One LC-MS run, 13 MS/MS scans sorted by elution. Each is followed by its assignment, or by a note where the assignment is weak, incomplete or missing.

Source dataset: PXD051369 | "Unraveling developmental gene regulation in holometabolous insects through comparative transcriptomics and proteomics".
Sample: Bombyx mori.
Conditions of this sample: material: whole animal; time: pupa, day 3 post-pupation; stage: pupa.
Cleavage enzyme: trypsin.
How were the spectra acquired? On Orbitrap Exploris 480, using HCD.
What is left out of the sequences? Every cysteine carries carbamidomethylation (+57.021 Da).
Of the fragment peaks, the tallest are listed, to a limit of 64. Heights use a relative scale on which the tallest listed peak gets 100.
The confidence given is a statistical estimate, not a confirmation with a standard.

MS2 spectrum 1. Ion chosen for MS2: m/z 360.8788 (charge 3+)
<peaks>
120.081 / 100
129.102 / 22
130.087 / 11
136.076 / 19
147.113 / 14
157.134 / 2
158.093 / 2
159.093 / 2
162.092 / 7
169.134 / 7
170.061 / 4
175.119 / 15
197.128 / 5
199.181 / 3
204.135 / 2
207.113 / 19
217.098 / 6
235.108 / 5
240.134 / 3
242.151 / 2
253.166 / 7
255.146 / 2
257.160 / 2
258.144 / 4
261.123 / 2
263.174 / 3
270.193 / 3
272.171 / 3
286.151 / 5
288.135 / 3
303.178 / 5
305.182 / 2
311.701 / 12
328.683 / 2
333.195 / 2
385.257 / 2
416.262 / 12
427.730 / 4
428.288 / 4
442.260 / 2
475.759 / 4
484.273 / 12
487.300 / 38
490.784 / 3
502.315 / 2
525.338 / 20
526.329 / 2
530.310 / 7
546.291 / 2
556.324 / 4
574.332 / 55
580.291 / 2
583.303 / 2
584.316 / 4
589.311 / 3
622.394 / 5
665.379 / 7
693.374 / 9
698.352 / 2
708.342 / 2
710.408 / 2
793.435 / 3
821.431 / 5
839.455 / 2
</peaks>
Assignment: no reliable match

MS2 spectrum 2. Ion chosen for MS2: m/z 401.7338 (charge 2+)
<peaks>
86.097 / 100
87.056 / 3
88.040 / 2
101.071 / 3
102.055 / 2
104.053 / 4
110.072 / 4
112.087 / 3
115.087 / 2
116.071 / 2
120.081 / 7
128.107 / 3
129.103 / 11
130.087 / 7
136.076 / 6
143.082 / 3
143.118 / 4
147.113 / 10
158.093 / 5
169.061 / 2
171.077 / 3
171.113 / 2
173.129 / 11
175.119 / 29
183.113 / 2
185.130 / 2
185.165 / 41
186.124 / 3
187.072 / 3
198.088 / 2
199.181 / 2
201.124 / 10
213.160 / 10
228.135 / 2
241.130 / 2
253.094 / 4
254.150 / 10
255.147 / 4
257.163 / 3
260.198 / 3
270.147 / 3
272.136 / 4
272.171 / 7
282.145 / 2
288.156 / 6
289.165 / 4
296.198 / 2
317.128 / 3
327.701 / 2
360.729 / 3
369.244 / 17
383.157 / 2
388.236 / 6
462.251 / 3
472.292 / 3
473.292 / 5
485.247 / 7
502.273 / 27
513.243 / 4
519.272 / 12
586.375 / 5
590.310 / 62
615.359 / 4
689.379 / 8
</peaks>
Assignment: LVAGGMVR [85%]
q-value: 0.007
Protein: Exportin-2 (A0A8R2ANK0)
Order not shown by the fragments: G5-V7
Peaks accounted for: imm(L/I) at 86.097 | y6 at 590.310 | a2 at 185.165 | y1 at 175.119 | y5 at 519.272 | b2 at 213.160 | y7 at 689.379 | y1-NH3 at 158.093 | internal VA-CO at 143.118 | imm(M) at 104.053 | imm(R-NH3) at 112.087 | y2-NH3 at 257.163 | internal AGGM at 317.128 | y4 at 462.251 | internal VAG at 228.135 | internal VA at 171.113

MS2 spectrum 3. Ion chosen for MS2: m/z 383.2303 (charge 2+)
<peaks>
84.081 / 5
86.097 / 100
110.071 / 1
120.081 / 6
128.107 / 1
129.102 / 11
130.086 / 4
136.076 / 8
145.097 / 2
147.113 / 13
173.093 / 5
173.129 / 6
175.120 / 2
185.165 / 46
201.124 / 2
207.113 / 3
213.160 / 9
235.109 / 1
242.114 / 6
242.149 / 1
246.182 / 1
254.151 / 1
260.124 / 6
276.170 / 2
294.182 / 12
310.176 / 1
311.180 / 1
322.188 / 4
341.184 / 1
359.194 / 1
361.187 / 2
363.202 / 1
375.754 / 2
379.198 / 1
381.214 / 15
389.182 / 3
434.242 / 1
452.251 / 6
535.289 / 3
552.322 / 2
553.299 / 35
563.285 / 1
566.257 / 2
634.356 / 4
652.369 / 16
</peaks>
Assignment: IVTASFK [98%]
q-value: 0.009
Order not shown by the fragments: none
Peaks accounted for: imm(L/I) at 86.097 | a2 at 185.165 | y5 at 553.299 | y6 at 652.369 | y3 at 381.214 | y1 at 147.113 | y2 at 294.182 | y1-H2O at 129.102 | b2 at 213.160 | y4 at 452.251 | imm(F) at 120.081 | internal TAS at 260.124 | internal VT-CO at 173.129 | internal TAS-H2O at 242.114 | imm(K-NH3) at 84.081 | internal TA at 173.093 | y1-NH3 at 130.086 | y6-H2O at 634.356 | internal SF-CO at 207.113 | y5-H2O at 535.289 | internal TA-CO at 145.097 | y2-H2O at 276.170 | internal VT at 201.124 | internal SF at 235.109 | y3-H2O at 363.202 | internal VTAS at 359.194 | y4-H2O at 434.242

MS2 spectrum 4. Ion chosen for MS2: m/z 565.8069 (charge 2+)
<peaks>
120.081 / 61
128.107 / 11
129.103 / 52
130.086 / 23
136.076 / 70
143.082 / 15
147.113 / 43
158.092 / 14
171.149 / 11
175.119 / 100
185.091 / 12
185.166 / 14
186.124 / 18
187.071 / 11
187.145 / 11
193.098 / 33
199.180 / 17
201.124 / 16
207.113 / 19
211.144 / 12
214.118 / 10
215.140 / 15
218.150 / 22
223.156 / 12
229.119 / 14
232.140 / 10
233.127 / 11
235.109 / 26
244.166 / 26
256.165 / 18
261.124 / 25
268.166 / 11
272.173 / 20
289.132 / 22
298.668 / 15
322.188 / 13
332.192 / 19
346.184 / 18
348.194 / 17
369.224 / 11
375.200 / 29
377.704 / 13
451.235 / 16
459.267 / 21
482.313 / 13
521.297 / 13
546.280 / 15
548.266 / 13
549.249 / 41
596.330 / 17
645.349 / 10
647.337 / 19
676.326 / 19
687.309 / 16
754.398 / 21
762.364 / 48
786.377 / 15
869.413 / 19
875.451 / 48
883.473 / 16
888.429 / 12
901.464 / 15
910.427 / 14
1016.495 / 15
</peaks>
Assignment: AAILDSEVNAK [98%]
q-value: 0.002
Protein: Titin-like protein (Bmtitin1, Q8T102)
Order not shown by the fragments: S6-V8
Peaks accounted for: y1-H2O at 129.103 | y7 at 762.364 | y8 at 875.451 | y1 at 147.113 | y1-NH3 at 130.086 | y2 at 218.150 | y6 at 647.337 | y3 at 332.192 | b3 at 256.165 | y2-NH3 at 201.124 | b2 at 143.082

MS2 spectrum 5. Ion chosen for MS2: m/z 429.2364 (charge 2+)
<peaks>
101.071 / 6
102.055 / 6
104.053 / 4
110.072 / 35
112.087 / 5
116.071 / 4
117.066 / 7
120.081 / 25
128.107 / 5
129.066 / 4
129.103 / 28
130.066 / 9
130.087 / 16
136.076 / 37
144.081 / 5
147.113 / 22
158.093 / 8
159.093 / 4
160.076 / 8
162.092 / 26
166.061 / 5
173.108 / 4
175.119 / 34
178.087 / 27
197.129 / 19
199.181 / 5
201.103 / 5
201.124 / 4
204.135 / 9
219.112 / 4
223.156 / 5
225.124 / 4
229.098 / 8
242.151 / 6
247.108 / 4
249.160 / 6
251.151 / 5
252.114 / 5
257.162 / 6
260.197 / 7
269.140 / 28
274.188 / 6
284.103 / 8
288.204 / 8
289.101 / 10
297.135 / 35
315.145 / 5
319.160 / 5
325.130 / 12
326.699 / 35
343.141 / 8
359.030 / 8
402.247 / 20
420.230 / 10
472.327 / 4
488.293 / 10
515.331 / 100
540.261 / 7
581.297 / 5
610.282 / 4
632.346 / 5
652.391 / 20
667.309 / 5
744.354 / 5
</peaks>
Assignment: MPNINIR [65%]
Peaks accounted for: y4 at 515.331 | y1 at 175.119 | y3 at 402.247 | b3-H2O at 325.130 | prec-H2O 2+ at 420.230 | b3 at 343.141 | y2 at 288.204 | b2 at 229.098 | y1-NH3 at 158.093 | a3 at 315.145 | imm(R-NH3) at 112.087 | a2 at 201.103 | imm(M) at 104.053

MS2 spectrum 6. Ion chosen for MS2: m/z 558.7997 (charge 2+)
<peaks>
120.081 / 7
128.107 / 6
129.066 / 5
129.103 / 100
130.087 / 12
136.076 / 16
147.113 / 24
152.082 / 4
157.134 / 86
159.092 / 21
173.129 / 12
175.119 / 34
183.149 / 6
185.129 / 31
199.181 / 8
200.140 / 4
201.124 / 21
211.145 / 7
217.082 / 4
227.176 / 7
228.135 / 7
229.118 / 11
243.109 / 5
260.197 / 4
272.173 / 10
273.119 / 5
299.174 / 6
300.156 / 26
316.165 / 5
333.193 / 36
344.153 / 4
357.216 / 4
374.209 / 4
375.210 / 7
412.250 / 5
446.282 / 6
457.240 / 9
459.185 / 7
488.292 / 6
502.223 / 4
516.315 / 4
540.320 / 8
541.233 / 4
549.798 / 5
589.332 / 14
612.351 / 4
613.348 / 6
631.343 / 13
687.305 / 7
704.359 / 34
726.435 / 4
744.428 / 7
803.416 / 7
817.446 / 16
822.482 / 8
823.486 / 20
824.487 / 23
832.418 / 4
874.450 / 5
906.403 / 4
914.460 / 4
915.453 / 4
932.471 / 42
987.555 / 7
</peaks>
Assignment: ALDIDTNQVK [98%]
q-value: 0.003
Order not shown by the fragments: A1-L2, T6-V9
Peaks accounted for: y1-H2O at 129.103 | a2 at 157.134 | y8 at 932.471 | y6 at 704.359 | b2 at 185.129 | b3 at 300.156 | y1 at 147.113 | y7 at 817.446 | y5 at 589.332 | y1-NH3 at 130.087 | internal DTNQ at 459.185 | prec-H2O 2+ at 549.798 | y3-NH3 at 357.216 | y8-H2O at 914.460

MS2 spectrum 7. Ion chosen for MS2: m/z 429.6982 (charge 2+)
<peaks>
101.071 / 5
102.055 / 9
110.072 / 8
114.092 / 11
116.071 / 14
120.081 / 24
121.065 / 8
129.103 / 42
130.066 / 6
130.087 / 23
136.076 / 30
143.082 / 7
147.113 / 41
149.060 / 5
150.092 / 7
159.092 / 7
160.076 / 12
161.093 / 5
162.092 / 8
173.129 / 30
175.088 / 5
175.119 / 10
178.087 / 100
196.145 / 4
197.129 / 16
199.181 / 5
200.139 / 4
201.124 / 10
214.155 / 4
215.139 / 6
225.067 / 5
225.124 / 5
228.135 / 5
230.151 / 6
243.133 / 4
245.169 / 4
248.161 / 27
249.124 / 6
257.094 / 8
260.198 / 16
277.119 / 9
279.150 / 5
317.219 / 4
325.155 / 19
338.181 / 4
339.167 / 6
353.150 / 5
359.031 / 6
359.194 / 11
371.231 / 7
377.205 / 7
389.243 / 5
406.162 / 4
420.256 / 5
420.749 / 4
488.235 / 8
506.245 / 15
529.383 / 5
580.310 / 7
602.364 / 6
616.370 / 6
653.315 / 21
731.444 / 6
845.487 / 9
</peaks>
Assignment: no peptide assigned

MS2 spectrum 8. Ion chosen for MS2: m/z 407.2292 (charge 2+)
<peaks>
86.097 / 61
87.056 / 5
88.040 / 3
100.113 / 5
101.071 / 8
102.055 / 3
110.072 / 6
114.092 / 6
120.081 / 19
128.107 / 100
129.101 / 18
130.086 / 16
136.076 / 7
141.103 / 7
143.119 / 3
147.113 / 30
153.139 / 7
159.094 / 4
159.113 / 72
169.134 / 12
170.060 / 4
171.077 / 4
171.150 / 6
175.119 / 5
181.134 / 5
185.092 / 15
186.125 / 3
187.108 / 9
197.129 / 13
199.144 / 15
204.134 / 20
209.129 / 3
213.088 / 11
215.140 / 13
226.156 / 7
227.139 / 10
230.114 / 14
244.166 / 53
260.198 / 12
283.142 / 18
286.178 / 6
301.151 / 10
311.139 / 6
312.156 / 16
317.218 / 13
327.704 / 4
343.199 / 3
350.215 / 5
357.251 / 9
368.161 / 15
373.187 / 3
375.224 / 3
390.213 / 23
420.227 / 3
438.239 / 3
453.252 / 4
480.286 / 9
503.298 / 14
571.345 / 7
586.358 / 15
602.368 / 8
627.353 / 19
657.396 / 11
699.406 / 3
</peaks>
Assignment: SVFYGLK [85%]
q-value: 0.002
Protein: t-SNARE coiled-coil homology domain-containing protein (101738668, A0A8R1WIM8)
Order not shown by the fragments: S1-V2
Peaks accounted for: a2 at 159.113 | imm(L/I) at 86.097 | y1 at 147.113 | imm(F) at 120.081 | y5 at 627.353 | y1-H2O at 129.101 | y1-NH3 at 130.086 | internal FYG at 368.161 | y3 at 317.218 | y2 at 260.198 | y4 at 480.286 | b2 at 187.108 | imm(Y) at 136.076

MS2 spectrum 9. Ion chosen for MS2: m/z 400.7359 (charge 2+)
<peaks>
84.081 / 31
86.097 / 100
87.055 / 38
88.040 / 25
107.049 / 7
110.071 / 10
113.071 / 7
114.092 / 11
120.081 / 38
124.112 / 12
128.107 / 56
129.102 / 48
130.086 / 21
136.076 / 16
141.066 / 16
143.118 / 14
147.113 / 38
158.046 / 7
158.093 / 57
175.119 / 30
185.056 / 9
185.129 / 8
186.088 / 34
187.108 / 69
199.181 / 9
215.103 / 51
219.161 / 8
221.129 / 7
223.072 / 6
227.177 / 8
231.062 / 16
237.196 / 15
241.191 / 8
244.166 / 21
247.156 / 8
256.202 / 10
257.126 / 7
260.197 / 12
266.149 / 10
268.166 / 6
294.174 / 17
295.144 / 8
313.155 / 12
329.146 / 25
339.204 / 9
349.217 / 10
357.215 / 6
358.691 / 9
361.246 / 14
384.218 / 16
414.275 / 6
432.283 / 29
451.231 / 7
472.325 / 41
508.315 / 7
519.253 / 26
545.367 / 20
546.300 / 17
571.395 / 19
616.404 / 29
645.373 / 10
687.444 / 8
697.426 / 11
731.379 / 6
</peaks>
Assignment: unassigned

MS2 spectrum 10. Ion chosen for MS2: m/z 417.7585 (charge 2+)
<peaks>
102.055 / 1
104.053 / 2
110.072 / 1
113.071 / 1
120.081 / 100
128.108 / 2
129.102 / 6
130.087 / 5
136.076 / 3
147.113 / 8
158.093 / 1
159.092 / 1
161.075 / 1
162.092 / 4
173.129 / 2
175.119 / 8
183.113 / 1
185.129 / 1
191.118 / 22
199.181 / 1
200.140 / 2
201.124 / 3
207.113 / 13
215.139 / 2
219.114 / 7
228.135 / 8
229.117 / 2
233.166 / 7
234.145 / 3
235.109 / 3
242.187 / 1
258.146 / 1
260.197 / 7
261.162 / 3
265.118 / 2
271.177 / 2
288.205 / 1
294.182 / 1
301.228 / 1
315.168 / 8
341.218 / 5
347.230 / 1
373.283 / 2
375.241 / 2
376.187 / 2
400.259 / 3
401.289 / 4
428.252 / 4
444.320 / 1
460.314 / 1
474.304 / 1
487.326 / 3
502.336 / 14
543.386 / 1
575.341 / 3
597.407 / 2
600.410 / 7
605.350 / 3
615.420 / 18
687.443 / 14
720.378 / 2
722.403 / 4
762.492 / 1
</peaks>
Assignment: FSLNILK [90%]
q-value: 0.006
Protein: Nucleolar protein 11 (A0A8R2AP44)
Order not shown by the fragments: none
Peaks accounted for: imm(F) at 120.081 | y6 at 687.443 | a2 at 207.113 | y1 at 147.113 | internal SLN at 315.168 | internal LN at 228.135 | y2 at 260.197 | y5 at 600.410 | y1-H2O at 129.102 | internal LNI at 341.218 | y1-NH3 at 130.087 | internal SLNI at 428.252 | internal SL at 201.124 | y4 at 487.326 | b2 at 235.109 | internal LN-CO at 200.140 | y3 at 373.283 | internal SL-CO at 173.129 | internal SL-H2O at 183.113 | y2-H2O at 242.187

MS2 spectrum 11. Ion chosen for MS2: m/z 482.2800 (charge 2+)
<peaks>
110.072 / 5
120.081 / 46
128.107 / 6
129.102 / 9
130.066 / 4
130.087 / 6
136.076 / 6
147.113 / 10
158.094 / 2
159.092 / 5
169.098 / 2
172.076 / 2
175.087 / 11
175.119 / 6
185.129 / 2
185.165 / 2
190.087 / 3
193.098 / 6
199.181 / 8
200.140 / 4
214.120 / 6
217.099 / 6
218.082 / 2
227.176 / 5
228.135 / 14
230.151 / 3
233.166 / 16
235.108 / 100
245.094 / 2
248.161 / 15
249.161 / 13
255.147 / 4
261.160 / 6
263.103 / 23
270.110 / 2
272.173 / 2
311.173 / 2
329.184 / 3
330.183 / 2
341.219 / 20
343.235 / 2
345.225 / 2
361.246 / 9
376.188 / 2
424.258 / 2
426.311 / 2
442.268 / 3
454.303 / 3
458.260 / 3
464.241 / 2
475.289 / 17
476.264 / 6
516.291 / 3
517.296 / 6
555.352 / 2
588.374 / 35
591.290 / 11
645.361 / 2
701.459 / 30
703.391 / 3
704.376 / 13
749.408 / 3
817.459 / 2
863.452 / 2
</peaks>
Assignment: DFIINLTK [95%]
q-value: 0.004
Protein: non-specific serine/threonine protein kinase (101746343, A0A8R2M3Q8)
Order not shown by the fragments: D1-F2
Peaks accounted for: a2 at 235.108 | imm(F) at 120.081 | y5 at 588.374 | y6 at 701.459 | b2 at 263.103 | internal IIN at 341.219 | y4 at 475.289 | internal FI-CO at 233.166 | y2 at 248.161 | internal IN at 228.135 | y1 at 147.113 | y3 at 361.246 | y1-H2O at 129.102 | internal II-CO at 199.181 | internal FI at 261.160 | y1-NH3 at 130.087 | internal II at 227.176 | internal IN-CO at 200.140 | internal INLT at 442.268 | internal IINL at 454.303 | y2-H2O at 230.151 | internal NLT at 329.184 | y4-NH3 at 458.260 | b2-H2O at 245.094 | b3 at 376.188 | y3-H2O at 343.235 | internal NLT-H2O at 311.173

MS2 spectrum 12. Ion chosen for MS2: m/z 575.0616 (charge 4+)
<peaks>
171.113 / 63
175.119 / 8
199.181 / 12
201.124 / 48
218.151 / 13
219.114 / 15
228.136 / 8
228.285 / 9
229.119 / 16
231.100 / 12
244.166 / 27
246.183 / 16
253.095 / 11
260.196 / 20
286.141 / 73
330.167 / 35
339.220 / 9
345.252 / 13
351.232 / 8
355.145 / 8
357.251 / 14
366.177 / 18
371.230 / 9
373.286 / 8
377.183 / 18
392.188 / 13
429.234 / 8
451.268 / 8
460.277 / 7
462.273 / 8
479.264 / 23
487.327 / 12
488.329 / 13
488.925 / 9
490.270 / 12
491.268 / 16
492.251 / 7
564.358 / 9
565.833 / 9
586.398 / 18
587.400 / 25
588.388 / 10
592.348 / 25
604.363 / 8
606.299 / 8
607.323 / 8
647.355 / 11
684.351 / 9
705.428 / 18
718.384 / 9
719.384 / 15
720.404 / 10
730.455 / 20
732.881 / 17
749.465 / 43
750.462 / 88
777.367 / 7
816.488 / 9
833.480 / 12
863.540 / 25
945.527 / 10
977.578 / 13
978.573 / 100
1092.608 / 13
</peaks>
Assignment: no confident match

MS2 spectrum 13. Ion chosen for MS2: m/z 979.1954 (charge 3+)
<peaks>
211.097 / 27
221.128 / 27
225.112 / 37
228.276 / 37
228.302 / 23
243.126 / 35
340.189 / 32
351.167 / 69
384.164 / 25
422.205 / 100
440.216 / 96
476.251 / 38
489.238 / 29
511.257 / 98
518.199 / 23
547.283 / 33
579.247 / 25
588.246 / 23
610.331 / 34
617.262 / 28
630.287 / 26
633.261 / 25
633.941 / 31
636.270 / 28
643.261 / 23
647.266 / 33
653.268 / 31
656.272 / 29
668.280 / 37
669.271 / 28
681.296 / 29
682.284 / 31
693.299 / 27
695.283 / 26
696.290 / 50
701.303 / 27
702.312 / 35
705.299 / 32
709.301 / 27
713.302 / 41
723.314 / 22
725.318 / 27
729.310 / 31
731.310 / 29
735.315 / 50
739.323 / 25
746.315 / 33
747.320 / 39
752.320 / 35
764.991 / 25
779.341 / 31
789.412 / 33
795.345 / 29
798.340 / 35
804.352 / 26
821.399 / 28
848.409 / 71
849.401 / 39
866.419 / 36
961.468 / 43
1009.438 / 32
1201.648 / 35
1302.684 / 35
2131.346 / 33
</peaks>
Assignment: unassigned